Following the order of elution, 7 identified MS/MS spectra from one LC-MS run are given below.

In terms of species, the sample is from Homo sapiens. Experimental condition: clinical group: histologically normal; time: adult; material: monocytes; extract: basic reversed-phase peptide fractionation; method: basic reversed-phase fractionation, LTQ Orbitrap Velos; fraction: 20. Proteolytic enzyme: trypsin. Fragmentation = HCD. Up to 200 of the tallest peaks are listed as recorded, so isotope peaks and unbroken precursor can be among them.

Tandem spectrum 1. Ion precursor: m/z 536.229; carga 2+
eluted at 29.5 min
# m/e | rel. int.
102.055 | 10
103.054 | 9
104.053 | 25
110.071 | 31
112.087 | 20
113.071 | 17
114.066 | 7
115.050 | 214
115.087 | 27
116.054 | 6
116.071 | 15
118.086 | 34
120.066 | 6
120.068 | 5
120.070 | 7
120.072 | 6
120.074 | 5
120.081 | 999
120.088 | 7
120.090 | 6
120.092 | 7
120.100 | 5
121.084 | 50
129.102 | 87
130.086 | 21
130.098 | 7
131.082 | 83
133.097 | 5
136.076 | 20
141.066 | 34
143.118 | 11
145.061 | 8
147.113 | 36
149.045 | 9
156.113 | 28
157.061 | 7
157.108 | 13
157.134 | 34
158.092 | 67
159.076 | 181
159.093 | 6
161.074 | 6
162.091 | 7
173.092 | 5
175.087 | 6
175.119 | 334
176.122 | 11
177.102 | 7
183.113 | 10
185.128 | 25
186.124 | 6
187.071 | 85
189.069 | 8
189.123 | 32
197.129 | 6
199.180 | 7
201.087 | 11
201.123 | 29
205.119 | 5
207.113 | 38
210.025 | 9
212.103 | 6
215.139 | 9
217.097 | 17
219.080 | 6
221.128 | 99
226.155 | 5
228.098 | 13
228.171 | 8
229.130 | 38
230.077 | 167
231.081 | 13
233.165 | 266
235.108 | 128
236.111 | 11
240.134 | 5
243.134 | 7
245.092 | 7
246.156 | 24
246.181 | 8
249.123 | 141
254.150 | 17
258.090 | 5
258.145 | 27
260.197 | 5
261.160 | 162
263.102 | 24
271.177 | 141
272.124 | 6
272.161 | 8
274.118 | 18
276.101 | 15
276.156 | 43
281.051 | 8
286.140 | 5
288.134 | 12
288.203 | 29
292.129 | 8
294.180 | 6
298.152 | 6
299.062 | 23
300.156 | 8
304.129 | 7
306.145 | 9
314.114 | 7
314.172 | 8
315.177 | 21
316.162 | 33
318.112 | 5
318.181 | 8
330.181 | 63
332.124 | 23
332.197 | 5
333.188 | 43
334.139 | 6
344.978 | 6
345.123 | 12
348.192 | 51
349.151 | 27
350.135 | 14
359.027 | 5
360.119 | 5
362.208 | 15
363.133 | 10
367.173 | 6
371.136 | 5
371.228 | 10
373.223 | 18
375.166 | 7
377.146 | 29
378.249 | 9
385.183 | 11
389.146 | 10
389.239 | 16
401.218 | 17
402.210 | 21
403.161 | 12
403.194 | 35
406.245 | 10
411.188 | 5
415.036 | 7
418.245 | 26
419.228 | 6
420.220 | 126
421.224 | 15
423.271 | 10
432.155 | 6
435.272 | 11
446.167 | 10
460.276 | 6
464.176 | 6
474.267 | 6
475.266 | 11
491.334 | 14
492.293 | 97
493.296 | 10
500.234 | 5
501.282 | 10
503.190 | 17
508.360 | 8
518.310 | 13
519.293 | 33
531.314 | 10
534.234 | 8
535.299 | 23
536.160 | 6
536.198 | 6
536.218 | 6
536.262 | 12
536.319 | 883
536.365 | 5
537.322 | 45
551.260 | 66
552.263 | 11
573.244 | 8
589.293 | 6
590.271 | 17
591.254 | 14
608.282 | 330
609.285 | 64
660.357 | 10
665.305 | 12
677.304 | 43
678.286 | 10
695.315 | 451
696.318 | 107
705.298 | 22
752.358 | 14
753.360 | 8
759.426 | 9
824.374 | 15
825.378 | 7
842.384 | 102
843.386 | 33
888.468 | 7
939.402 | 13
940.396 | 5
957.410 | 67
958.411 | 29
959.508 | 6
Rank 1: (+43.01)-ADFSGMSSAR (prob. 99%)
Explained peaks: y1 175.119, y2 246.156, y3 333.188, y4 420.220, y5 551.260, y6 608.282, y7 695.315, y8 842.384, y9 957.410, b1 115.050, b2 230.077, b3 377.146, b4 464.176, y1-H2O 157.108, y1-NH3 158.092, y2-NH3 229.130, y3-H2O 315.177, y3-NH3 316.162, y4-H2O 402.210, y4-NH3 403.194, y5-NH3 534.234, y6-H2O 590.271, y6-NH3 591.254, y7-H2O 677.304, y7-NH3 678.286, y8-H2O 824.374, y9-H2O 939.402, b4-H2O 446.167, b5-H2O 503.190, a3 349.151, int SA-CO 131.082, int SA-H2O 141.066, int SG 145.061, int SA 159.076, int GM-CO 161.074, int GM 189.069, int FS-CO 207.113, int FS-H2O 217.097, int MS 219.080, int FS 235.108, int SGM-H2O 258.090, int DF 263.102, int FSG-H2O 274.118, int SGM 276.101, int FSG 292.129, int DFS-H2O 332.124, int DFS 350.135, int SGMS 363.133, M immonium 104.053, R-NH3 immonium 112.087, F immonium 120.081, b1 M+1 116.054, y1 M+1 176.122, b2 M+1 231.081, int FS M+1 236.111, y4 M+1 421.224, y5 M+1 552.263, y6 M+1 609.285, y7 M+1 696.318, y8-H2O M+1 825.378, y8 M+1 843.386, y9 M+1 958.411

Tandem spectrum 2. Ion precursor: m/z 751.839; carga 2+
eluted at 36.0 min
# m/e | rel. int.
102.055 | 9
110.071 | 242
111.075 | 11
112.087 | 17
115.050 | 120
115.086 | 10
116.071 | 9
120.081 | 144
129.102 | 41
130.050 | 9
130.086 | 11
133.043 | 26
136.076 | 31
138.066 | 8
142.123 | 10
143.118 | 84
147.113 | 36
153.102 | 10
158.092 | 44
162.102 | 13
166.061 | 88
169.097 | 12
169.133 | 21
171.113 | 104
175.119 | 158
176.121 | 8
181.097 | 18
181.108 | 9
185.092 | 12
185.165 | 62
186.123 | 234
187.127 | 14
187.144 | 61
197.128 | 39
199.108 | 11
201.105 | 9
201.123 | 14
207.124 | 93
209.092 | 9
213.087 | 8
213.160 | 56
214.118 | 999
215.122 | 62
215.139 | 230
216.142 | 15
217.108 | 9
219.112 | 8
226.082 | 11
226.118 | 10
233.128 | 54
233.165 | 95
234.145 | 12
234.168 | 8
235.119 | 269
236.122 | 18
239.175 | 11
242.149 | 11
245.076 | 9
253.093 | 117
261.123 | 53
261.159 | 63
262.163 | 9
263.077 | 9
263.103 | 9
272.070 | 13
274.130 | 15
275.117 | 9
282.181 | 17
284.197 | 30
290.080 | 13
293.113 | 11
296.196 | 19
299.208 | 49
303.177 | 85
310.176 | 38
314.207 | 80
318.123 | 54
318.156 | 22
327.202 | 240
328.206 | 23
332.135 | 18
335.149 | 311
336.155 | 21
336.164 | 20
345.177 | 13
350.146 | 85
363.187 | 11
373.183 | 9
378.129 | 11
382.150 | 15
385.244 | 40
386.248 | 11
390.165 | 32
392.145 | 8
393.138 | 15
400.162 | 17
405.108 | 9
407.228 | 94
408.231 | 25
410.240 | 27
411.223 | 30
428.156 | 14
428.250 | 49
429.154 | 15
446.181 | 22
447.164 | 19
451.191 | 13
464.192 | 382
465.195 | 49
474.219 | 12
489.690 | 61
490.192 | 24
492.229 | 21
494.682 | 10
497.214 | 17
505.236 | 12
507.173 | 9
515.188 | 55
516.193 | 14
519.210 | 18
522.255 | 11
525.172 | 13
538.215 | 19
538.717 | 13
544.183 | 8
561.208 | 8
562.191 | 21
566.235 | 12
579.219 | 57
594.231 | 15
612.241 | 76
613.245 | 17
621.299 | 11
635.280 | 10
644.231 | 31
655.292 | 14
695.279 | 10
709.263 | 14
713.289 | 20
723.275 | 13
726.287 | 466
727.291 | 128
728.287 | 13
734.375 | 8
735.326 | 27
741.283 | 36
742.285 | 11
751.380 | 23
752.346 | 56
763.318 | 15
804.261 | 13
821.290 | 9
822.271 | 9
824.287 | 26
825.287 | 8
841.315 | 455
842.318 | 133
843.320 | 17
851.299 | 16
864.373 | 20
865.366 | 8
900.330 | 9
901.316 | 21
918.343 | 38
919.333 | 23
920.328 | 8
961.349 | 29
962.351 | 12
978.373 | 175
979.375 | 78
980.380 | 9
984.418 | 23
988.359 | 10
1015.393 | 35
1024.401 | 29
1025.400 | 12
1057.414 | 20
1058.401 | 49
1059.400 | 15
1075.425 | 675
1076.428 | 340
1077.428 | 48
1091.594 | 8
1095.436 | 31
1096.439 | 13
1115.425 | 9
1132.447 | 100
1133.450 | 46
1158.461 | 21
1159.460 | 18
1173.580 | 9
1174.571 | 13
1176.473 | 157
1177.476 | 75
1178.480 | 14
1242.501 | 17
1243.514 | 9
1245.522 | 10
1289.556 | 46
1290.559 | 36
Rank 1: (+43.01)-AVITPHDFDEC(+57.02)R (prob. 99%)
Explained peaks: y1 175.119, y2 335.149, y3 464.192, y4 579.219, y5 726.287, y6 841.315, y7 978.373, y7^2 489.690, y8 1075.425, y8^2 538.215, y9 1176.473, y10 1289.556, b1 115.050, b2 214.118, b3 327.202, b4 428.250, y1-NH3 158.092, y2-NH3 318.123, y3-H2O 446.181, y3-NH3 447.164, y4-H2O 561.208, y4-NH3 562.191, y5-NH3 709.263, y6-NH3 824.287, y7-NH3 961.349, y8-H2O 1057.414, y8-NH3 1058.401, y9-H2O 1158.461, b4-H2O 410.240, a2 186.123, a3 299.208, int TP-CO 171.113, int TP-H2O 181.097, int VI-CO 185.165, int IT-CO 187.144, int IT-H2O 197.128, int TP 199.108, int PH-CO 207.124, int VI 213.160, int IT 215.139, int PH 235.119, int DE 245.076, int HD 253.093, int DF 263.103, int EC(+57.02)-H2O 272.070, int EC(+57.02) 290.080, int VIT-H2O 296.196, int VIT 314.207, int TPH-H2O 318.156, int TPH 336.164, int PHD 350.146, int DFD 378.129, int FDE 392.145, int HDF 400.162, int DEC(+57.02) 405.108, int TPHD 451.191, int PHDF 497.214, int DFDE 507.173, int HDFD 515.188, int PHDFD 612.241, int PHDFDE 741.283, E immonium 102.055, H immonium 110.071, R-NH3 immonium 112.087, F immonium 120.081, C(cam) immonium 133.043, H immonium M+1 111.075, y1 M+1 176.121, a2 M+1 187.127, b2 M+1 215.122, int IT M+1 216.142, int PH M+1 236.122, b3 M+1 328.206, y2 M+1 336.155, y3 M+1 465.195, y7^2 M+1 490.192, int HDFD M+1 516.193, y8^2 M+1 538.717, int PHDFD M+1 613.245, y5 M+1 727.291, y5 M+2 728.287, int PHDFDE M+1 742.285, y6-NH3 M+1 825.287, y6 M+1 842.318, y6 M+2 843.320, y7-NH3 M+1 962.351, y7 M+1 979.375, y7 M+2 980.380, y8-NH3 M+1 1059.400, y8 M+1 1076.428, y8 M+2 1077.428, y9-H2O M+1 1159.460, y9 M+1 1177.476, y9 M+2 1178.480, y10 M+1 1290.559

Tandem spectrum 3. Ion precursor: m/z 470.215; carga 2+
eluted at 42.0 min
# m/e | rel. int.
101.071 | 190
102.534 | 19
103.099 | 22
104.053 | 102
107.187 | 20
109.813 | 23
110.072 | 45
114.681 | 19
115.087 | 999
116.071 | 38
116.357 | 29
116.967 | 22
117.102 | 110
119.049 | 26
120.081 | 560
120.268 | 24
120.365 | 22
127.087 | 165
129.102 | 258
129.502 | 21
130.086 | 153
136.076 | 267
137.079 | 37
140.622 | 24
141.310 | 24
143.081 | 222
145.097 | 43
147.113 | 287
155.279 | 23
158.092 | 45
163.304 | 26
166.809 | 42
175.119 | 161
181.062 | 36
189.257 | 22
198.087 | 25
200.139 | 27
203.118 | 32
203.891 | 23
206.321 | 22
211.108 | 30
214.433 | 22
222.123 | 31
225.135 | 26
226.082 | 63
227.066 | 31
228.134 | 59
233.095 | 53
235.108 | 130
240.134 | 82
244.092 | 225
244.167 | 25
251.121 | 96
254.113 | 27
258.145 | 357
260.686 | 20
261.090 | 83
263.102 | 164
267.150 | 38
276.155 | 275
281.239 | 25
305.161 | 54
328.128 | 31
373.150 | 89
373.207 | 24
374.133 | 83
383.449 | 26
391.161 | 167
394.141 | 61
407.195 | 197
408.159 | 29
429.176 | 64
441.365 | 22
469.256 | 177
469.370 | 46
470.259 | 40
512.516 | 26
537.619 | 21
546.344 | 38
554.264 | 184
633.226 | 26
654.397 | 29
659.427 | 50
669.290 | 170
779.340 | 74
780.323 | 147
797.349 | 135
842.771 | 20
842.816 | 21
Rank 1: (+43.01)-VQDFMEK (prob. 99%)
Explained peaks: y1 147.113, y2 276.155, y3 407.195, y4 554.264, y5 669.290, y6 797.349, b1 143.081, y1-H2O 129.102, y1-NH3 130.086, y2-H2O 258.145, y6-H2O 779.340, y6-NH3 780.323, b2-NH3 254.113, a1 115.087, int ME-CO 233.095, int DF-CO 235.108, int QD 244.092, int ME 261.090, int DF 263.102, int QDF 391.161, int DFM 394.141, int FME 408.159, Q immonium 101.071, M immonium 104.053, F immonium 120.081

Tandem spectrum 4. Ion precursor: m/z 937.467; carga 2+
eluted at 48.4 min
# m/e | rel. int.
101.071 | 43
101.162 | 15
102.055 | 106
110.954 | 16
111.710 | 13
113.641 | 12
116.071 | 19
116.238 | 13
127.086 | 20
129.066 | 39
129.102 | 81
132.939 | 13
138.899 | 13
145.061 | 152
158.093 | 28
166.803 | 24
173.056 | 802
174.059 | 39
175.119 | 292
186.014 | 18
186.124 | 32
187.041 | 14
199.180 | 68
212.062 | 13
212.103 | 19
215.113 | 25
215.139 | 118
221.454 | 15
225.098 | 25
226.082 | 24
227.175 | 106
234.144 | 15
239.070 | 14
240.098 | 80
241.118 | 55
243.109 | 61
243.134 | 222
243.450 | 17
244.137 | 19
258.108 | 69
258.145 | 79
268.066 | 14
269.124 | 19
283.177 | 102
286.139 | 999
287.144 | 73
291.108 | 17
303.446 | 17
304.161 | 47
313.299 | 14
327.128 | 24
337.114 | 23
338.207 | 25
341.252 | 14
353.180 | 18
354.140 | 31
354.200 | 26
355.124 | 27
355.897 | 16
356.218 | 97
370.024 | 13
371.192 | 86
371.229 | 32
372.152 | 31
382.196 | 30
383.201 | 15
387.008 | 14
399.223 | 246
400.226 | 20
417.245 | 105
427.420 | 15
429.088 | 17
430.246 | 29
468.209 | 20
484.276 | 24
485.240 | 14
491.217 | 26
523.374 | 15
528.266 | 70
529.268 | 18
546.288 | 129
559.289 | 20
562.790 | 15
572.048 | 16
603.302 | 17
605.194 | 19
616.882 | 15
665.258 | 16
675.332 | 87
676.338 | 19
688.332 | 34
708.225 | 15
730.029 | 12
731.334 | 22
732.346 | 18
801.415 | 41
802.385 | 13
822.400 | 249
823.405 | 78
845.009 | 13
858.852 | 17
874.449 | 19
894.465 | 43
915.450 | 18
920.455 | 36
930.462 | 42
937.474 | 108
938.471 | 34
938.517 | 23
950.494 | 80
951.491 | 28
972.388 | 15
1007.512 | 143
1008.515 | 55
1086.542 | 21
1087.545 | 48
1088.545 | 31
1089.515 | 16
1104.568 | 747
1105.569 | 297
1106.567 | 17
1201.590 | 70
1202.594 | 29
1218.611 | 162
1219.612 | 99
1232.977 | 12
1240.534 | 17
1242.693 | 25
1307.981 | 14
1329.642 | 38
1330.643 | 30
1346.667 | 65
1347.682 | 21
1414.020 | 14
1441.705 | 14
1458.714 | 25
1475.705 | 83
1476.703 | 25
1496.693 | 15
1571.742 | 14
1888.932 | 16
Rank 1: (+43.01)-ELLEQNPGKFEELER (prob. 99%)
Explained peaks: y1 175.119, y2 304.161, y3 417.245, y4 546.288, y5 675.332, y6 822.400, y7 950.494, y8 1007.512, y9 1104.568, y10 1218.611, y11 1346.667, y12 1475.705, b1 173.056, b2 286.139, b3 399.223, b4 528.266, y1-NH3 158.093, y9-NH3 1087.545, y10-NH3 1201.590, y11-NH3 1329.642, a1 145.061, a2 258.145, a3 371.229, int GK 186.124, int LL-CO 199.180, int NP 212.103, int QN-CO 215.113, int LE-CO 215.139, int LL 227.175, int EQ-H2O 240.098, int QN 243.109, int LE 243.134, int EQ 258.108, int NPG 269.124, int PGK 283.177, int LLE-H2O 338.207, int LEQ-H2O 353.180, int EQN-H2O 354.140, int LLE 356.218, int LEQ 371.192, int EQN 372.152, int PGKF 430.246, int LLEQ 484.276, int PGKFE 559.289, int PGKFEE 688.332, Q immonium 101.071, E immonium 102.055, b1 M+1 174.059, int LE M+1 244.137, b2 M+1 287.144, b3 M+1 400.226, b4 M+1 529.268, y5 M+1 676.338, y6 M+1 823.405, y7 M+1 951.491, y8 M+1 1008.515, y9-NH3 M+1 1088.545, y9 M+1 1105.569, y9 M+2 1106.567, y10-NH3 M+1 1202.594, y10 M+1 1219.612, y11-NH3 M+1 1330.643, y11 M+1 1347.682, y12 M+1 1476.703

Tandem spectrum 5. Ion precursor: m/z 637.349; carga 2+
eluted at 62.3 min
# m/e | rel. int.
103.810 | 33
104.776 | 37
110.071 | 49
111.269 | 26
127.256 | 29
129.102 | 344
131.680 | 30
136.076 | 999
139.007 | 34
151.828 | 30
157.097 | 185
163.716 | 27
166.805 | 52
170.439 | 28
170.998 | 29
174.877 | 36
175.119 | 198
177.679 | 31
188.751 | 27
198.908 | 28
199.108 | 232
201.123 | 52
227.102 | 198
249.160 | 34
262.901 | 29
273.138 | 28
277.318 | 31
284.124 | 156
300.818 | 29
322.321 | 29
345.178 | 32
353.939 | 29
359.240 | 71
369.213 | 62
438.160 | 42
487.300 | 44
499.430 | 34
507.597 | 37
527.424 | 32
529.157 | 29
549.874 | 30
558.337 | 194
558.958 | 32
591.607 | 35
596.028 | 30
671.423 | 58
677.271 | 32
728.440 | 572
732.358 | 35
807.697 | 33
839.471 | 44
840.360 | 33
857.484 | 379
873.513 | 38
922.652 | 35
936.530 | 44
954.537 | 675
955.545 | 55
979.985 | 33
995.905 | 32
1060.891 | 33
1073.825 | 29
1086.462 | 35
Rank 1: (+43.01)-LYPEGLAQLAR (prob. 99%)
Explained peaks: y1 175.119, y3 359.240, y4 487.300, y5 558.337, y6 671.423, y7 728.440, y8 857.484, y9 954.537, b1 157.097, y8-H2O 839.471, y9-H2O 936.530, a1 129.102, int PE-CO 199.108, int PE 227.102, int PEG 284.124, Y immonium 136.076, y9 M+1 955.545

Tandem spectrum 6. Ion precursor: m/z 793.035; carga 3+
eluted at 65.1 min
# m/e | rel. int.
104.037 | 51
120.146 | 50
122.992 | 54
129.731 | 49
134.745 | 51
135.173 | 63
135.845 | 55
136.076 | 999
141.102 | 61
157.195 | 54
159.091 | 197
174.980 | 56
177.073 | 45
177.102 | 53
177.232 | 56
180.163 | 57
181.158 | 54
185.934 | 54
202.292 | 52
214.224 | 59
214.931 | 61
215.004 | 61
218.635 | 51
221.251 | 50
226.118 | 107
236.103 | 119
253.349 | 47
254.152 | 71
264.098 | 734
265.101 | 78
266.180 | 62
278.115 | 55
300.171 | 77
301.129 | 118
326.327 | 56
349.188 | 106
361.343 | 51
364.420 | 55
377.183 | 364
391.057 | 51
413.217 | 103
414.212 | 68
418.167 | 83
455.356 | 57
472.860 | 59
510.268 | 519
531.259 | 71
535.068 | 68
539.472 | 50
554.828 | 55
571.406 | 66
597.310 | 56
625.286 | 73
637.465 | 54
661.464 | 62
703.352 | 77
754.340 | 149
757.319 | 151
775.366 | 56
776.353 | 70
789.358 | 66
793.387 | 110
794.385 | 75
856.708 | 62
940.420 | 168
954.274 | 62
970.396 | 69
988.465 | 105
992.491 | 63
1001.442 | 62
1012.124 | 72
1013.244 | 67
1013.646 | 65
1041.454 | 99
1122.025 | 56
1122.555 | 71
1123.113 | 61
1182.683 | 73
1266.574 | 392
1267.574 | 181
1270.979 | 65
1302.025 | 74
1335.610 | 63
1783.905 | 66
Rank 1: (+43.01)-GYIWNYGTLPQTWEDPHEK (prob. 99%)
Explained peaks: y3 413.217, y4 510.268, y5 625.286, y6 754.340, y7 940.420, y8 1041.454, y10 1266.574, b2 264.098, b3 377.183, a2 236.103, a3 349.188, int PQ 226.118, int NY 278.115, int IW 300.171, int WN 301.129, int IWN 414.212, int PQTWED 757.319, Y immonium 136.076, W immonium 159.091, b2 M+1 265.101, y10 M+1 1267.574

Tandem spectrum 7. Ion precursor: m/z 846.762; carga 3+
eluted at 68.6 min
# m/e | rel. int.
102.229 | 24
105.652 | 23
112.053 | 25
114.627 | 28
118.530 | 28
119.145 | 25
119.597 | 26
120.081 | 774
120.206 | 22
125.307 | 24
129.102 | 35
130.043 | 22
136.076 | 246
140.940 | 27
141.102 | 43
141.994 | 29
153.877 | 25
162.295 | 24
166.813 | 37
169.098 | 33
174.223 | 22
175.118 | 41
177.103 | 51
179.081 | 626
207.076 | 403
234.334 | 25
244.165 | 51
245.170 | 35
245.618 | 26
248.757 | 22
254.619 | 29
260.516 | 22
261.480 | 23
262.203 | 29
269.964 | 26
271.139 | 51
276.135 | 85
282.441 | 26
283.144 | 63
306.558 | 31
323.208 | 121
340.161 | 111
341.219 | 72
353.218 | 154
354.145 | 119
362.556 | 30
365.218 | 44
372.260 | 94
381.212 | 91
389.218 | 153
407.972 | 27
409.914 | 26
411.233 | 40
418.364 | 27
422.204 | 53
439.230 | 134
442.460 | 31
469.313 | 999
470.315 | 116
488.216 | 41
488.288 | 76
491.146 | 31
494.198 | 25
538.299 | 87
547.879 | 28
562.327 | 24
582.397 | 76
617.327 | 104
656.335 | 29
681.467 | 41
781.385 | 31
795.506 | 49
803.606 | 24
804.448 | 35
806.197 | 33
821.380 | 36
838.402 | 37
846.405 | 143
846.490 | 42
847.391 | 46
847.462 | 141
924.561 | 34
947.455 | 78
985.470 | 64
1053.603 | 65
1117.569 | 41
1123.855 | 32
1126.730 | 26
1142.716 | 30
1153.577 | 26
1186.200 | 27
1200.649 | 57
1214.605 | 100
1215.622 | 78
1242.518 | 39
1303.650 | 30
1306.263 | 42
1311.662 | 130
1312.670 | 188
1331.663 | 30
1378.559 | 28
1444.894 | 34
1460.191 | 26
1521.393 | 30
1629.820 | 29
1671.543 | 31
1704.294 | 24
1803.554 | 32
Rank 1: (+43.01)-YFPAGNVVNEGFFEENVLPPKK (prob. 90%)
Explained peaks: y3 372.260, y4 469.313, y5 582.397, y6 681.467, y7 795.506, y8 924.561, y9 1053.603, y10 1200.649, b1 207.076, b2 354.145, y1-H2O 129.102, y14-H2O 1629.820, a1 179.081, int PA-CO 141.102, int PA 169.098, int GNV 271.139, int PPK 323.208, int PAGN 340.161, int PAGNV 439.230, int PAGNVV 538.299, F immonium 120.081, Y immonium 136.076, y4 M+1 470.315